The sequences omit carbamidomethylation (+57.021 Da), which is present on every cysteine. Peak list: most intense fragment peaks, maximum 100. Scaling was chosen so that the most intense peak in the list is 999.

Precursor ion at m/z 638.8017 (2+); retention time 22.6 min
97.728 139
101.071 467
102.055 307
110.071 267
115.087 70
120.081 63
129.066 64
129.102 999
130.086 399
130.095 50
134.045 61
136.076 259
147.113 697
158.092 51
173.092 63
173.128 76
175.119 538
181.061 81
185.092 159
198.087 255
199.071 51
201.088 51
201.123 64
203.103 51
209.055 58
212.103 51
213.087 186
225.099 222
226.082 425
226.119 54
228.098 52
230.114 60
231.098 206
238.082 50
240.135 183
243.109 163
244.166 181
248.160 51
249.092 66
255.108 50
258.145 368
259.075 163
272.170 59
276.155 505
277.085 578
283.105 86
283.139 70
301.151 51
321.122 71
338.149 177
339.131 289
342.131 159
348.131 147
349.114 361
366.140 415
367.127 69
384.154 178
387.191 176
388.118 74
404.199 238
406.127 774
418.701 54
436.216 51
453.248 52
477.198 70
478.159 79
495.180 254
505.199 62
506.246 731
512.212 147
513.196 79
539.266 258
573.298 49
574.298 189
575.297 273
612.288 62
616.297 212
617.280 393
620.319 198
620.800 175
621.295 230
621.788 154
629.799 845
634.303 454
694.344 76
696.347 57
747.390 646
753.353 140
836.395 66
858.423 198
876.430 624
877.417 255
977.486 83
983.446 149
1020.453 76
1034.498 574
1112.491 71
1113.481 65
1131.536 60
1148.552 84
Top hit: QNGTELQTEEK, probability 99%
Calculated monoisotopic mass: 1275.5943 Da | Error: -4.2 ppm | Explained intensity: 53% | Cleavages seen: 9 of 10 | Taxon: Mus musculus | Residues whose order the peaks leave open: T8-E9
Assigned peaks: [(129.102, "y1-18"), (629.799, "p-18(2+)"), (506.246, "y4"), (147.113, "y1"), (747.390, "y6"), (876.430, "y7"), (1034.498, "y9"), (276.155, "y2"), (101.071, "a1"), (634.303, "y5"), (226.082, "b2-17"), (130.086, "y1-17"), (617.280, "y5-17"), (258.145, "y2-18"), (102.055, "immonium E"), (225.099, "b2-18"), (616.297, "y5-18"), (231.098, "TE internal"), (858.423, "y7-18"), (213.087, "TE-18 internal"), (384.154, "b4-17"), (387.191, "y3-18"), (243.109, "b2"), (983.446, "b9-18"), (512.212, "b5-18"), (753.353, "b7-18"), (283.105, "b3-17"), (1148.552, "y10"), (977.486, "y8"), (513.196, "b5-17"), (1112.491, "b10-18"), (1113.481, "b10-17"), (230.114, "QT internal"), (203.103, "TE-28 internal"), (212.103, "QT-18 internal")]

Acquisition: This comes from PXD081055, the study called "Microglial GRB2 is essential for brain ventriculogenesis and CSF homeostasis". Species of origin: Mus musculus. Experimental condition: material: whole brain; genotype: microglia-specific Grb2 knockout (Cx3cr1-Cre Grb2 fl/fl); health: hydrocephalus. Digest: trypsin. Setup: Q Exactive Plus, HCD.